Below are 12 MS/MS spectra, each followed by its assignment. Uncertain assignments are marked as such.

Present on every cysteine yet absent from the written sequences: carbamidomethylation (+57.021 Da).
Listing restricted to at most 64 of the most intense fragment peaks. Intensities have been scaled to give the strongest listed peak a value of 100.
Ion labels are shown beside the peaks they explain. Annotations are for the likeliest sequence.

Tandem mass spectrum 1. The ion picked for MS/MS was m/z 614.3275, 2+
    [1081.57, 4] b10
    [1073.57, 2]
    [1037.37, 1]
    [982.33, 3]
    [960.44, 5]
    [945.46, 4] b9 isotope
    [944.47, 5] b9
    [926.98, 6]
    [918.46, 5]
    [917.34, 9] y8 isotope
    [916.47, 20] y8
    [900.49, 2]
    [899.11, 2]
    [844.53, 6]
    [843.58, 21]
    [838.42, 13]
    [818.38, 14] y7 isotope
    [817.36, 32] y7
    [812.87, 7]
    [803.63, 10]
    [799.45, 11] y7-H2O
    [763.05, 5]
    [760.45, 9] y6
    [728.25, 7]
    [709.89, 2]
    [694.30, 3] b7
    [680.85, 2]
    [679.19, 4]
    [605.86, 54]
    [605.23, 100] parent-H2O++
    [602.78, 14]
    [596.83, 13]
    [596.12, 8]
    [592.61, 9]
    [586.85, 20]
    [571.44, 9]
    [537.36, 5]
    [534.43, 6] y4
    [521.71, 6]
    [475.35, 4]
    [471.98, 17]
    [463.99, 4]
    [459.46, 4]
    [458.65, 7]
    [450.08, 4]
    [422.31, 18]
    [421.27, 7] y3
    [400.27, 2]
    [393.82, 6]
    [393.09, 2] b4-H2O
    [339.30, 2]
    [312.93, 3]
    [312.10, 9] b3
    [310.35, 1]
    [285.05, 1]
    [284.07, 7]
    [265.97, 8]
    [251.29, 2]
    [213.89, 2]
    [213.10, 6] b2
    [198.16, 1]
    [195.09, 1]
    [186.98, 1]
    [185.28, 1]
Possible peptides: {"[Delta:H(2)C(2)]-EGVVGPELHHK": 0.75}

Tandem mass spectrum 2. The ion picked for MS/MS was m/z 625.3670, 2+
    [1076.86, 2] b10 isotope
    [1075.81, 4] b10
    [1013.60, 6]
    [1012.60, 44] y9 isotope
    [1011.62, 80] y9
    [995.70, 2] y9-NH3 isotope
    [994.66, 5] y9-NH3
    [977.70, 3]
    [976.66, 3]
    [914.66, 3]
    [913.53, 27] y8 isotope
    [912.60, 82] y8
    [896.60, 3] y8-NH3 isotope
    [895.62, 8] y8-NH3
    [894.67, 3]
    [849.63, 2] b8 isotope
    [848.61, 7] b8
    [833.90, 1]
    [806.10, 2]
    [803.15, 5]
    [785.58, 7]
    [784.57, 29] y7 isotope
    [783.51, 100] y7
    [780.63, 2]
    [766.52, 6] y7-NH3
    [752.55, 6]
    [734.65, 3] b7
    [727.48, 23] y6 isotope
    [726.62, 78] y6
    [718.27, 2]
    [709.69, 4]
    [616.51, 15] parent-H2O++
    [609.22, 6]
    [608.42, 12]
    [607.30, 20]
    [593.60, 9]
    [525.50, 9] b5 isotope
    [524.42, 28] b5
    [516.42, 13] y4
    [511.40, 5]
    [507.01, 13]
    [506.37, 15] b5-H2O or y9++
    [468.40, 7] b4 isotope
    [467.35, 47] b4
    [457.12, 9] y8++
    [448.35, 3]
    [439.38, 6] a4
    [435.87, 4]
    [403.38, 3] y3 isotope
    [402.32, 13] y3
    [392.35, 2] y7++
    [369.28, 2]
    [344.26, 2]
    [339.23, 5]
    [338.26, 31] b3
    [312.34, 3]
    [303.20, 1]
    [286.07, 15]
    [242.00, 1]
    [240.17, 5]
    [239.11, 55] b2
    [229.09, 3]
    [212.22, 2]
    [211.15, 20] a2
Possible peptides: {"[Delta:H(2)C(2)]-VLVEGPLNNLR": 0.85}
Explained intensity: 83%; Source protein: Regulator of nonsense transcripts 1 (UPF1, Q92900)

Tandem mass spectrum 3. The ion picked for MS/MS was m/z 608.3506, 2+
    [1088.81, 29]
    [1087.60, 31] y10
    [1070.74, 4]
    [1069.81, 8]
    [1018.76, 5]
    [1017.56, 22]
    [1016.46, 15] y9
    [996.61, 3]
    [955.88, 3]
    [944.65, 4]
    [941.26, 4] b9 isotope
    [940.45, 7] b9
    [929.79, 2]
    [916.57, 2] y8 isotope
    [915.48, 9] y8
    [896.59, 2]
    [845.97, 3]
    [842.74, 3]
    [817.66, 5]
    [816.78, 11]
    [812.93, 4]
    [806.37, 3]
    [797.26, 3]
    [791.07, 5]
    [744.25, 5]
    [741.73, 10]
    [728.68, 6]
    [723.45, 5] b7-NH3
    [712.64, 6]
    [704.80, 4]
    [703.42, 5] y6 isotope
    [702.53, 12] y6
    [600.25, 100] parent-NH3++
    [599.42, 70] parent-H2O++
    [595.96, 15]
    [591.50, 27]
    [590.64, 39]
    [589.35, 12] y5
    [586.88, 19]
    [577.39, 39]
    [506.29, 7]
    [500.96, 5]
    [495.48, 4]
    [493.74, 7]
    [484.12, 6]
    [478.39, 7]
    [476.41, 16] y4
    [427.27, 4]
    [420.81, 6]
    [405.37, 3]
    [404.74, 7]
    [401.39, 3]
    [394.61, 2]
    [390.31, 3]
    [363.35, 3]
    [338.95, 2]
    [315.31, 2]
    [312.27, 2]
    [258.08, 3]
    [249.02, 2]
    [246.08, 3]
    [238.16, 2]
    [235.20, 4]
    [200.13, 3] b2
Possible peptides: {"KATVNLLGE[Methyl]EK": 0.80, "KATVNLLGEE[Methyl]K": 0.10}
Source protein: Receptor expression-enhancing protein 5 (REEP5, Q00765)

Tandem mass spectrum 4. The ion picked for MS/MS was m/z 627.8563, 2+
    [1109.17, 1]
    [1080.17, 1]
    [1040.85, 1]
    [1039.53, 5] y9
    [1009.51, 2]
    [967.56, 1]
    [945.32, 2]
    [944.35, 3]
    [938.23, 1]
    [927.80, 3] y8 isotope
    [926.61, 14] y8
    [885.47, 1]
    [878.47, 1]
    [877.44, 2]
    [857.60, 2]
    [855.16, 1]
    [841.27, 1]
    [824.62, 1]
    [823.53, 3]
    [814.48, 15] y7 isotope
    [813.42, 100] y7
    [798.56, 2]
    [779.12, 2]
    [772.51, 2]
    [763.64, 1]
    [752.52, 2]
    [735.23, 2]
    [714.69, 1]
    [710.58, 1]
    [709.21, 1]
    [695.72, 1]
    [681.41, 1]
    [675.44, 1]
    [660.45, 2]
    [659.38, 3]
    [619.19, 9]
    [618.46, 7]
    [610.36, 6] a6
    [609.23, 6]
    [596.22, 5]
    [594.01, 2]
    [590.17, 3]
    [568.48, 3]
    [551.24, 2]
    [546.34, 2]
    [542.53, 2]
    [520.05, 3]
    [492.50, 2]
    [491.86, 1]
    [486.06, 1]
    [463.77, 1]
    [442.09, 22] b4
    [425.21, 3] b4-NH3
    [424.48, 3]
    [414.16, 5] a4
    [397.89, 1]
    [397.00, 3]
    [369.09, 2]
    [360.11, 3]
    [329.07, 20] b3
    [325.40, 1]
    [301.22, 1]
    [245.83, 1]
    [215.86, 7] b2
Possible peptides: {"TNIIPVIE[Methyl]DAR": 0.85}
Explained intensity: 64%

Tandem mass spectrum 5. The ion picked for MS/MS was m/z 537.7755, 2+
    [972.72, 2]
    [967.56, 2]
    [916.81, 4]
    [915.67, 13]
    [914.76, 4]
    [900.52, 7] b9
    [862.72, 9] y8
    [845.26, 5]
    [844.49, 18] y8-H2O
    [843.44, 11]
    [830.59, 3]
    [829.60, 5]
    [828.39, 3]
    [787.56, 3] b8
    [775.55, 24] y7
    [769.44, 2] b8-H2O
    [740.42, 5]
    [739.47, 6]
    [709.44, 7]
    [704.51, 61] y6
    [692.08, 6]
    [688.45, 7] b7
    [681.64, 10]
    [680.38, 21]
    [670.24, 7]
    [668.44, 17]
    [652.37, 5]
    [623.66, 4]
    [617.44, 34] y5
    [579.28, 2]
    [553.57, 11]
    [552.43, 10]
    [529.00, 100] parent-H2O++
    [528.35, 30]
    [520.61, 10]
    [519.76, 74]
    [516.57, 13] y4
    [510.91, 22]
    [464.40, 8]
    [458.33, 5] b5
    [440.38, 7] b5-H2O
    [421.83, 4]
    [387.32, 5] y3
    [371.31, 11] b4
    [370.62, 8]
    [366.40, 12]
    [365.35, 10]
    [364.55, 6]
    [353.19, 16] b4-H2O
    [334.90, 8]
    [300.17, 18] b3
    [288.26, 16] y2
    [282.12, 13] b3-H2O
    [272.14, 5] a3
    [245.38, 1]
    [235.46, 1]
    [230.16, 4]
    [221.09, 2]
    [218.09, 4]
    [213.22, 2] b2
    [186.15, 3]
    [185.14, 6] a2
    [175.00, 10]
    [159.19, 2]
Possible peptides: {"[Delta:H(2)C(2)]-EGSASTEVLR": 0.85}
Explained intensity: 50%; Source protein: U5 small nuclear ribonucleoprotein 200 kDa helicase (SNRNP200, O75643)

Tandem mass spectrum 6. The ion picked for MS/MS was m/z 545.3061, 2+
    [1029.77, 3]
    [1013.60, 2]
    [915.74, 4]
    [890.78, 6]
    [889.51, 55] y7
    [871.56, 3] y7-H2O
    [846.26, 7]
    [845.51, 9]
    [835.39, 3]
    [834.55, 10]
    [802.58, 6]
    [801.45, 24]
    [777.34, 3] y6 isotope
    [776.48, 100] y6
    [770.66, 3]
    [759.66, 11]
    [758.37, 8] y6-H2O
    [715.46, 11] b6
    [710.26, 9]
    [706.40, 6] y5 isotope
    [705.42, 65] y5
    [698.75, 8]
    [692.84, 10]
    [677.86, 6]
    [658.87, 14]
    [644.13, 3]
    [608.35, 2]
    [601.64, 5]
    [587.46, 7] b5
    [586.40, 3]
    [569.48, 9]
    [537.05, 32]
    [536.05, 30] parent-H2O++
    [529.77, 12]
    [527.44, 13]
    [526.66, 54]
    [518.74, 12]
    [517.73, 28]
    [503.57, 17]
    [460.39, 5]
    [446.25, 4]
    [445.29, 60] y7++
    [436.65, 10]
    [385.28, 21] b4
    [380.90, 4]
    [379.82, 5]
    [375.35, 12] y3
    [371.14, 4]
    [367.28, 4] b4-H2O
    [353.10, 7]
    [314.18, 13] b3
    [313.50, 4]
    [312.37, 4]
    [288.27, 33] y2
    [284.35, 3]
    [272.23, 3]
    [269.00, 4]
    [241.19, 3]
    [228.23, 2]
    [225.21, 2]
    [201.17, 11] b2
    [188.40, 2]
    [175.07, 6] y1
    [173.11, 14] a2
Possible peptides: {"SLLAW[Oxidation]QSLR": 0.90}
Explained intensity: 54%; Source protein: Plectin (PLEC, Q15149)

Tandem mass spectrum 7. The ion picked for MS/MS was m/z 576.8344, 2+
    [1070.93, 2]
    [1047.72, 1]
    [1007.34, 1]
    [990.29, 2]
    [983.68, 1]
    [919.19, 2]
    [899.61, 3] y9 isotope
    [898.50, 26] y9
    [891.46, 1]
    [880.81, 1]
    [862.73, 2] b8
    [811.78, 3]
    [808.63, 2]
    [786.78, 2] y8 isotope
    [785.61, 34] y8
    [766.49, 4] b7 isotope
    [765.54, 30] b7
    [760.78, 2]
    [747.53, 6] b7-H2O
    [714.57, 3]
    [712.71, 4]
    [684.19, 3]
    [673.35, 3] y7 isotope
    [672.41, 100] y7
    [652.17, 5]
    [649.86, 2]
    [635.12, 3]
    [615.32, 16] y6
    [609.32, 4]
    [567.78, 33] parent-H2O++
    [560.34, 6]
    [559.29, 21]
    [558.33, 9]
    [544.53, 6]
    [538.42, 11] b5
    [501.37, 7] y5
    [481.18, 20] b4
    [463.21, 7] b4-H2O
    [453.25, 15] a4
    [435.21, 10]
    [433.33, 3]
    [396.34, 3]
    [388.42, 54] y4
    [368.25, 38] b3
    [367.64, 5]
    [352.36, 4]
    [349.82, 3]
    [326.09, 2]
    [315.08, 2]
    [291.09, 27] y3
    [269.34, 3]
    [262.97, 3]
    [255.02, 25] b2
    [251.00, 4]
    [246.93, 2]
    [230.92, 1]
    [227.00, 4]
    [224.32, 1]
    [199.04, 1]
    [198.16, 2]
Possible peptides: {"[Delta:H(2)C(2)]-LDLLGNLPGSK": 0.90}
Explained intensity: 77%; Source protein: Proliferation marker protein Ki-67 (MKI67, P46013)

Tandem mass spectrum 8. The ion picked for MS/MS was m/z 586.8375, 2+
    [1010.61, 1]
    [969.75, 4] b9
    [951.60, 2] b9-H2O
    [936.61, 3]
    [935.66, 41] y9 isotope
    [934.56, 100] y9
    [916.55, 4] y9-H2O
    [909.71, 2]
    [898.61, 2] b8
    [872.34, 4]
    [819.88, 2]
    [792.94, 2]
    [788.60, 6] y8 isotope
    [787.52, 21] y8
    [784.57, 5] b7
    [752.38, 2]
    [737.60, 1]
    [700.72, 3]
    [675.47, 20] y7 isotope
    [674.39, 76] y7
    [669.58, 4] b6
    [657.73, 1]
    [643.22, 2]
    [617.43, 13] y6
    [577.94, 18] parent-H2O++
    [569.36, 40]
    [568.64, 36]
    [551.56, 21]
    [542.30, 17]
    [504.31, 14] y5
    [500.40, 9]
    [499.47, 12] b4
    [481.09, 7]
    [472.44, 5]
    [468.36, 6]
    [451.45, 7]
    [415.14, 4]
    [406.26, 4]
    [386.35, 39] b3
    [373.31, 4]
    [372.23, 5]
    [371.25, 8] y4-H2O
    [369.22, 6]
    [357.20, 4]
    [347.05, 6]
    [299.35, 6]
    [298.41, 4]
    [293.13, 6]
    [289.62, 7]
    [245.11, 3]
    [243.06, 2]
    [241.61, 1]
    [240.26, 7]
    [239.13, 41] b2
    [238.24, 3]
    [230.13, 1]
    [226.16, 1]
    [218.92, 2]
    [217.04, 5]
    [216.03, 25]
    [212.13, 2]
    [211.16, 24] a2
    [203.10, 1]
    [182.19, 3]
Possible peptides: {"[Delta:H(2)C(2)]-LVFLGLDNAGK": 0.85}
Explained intensity: 61%

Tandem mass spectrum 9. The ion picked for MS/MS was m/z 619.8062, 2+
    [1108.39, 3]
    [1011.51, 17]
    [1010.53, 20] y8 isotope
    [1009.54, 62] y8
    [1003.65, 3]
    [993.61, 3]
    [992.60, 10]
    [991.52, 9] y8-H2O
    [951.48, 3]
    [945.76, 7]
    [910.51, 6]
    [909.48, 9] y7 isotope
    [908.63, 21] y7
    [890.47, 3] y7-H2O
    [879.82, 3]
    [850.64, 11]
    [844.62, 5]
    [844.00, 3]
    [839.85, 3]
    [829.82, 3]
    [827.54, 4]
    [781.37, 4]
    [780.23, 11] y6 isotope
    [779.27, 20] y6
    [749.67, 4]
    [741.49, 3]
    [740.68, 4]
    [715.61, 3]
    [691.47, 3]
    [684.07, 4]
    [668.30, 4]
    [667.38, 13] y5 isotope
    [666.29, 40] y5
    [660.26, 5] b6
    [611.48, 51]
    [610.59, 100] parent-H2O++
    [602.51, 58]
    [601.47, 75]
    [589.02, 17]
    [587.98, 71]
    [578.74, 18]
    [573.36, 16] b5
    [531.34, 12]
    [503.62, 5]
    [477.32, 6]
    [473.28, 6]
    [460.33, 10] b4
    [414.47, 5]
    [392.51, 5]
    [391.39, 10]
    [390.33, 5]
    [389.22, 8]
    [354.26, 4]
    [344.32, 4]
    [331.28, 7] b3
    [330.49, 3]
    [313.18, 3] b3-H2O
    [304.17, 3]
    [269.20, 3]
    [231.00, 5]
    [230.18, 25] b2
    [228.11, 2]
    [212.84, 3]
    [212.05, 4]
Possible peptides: {"TKTEISE[Methyl]M[Oxidation]NR": 0.90}
Explained intensity: 43%; Source protein: Keratin, type II cytoskeletal 8 (KRT8, P05787)

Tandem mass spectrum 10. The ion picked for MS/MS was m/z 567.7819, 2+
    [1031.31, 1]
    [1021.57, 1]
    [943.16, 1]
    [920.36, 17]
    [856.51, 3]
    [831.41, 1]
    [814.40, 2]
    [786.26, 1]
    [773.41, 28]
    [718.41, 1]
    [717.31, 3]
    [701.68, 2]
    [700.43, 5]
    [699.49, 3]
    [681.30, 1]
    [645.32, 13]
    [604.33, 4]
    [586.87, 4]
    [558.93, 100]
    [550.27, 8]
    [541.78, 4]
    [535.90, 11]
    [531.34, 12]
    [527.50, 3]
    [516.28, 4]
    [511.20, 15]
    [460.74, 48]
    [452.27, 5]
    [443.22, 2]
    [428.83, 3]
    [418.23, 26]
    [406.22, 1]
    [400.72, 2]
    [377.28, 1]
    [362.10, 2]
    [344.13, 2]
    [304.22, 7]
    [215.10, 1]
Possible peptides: no confident match

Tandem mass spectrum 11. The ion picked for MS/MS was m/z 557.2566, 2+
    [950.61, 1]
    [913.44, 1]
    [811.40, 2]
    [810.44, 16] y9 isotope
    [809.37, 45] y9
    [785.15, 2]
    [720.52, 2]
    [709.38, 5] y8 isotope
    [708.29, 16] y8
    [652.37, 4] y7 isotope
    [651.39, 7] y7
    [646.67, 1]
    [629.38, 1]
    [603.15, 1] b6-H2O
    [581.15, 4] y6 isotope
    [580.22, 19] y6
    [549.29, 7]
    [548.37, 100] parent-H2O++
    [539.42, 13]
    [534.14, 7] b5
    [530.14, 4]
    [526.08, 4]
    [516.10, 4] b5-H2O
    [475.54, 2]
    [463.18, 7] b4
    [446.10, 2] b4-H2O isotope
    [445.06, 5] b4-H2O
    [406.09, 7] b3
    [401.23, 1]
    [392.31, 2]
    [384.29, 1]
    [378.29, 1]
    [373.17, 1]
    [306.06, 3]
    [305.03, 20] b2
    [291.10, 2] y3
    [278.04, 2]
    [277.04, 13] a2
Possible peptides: {"[Delta:H(2)C(2)]-YDTGASTTGSK": 0.80}

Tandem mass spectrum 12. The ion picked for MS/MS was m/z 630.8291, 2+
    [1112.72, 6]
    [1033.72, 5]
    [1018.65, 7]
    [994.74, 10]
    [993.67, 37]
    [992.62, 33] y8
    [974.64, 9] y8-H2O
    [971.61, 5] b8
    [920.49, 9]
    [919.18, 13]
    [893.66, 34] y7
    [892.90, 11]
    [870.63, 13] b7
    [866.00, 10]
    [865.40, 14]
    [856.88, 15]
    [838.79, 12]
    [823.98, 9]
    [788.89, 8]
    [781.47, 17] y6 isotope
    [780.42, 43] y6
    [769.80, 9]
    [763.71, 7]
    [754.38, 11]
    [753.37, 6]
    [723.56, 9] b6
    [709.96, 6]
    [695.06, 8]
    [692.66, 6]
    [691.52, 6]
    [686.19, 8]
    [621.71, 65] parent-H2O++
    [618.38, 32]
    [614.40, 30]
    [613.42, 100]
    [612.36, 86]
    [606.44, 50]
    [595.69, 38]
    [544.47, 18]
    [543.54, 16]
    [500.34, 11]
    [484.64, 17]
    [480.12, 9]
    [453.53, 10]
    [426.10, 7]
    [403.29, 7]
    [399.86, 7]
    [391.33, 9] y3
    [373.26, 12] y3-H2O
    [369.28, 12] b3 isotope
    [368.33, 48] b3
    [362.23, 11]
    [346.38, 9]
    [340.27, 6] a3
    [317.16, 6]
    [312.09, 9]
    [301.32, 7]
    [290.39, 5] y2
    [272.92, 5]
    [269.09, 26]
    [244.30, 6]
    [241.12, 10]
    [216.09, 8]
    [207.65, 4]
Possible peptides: {"[Delta:H(2)C(2)]-IEVIEIM[Oxidation]TDR": 0.85}
Explained intensity: 29%

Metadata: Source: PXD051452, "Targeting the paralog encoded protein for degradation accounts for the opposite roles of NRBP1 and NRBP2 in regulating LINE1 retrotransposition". Source organism: Homo sapiens. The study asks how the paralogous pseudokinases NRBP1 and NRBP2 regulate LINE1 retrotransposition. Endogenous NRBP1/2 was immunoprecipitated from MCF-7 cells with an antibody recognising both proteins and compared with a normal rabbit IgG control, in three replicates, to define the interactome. Digestion: trypsin. Expect fragment mass errors of up to 0.5 m/z.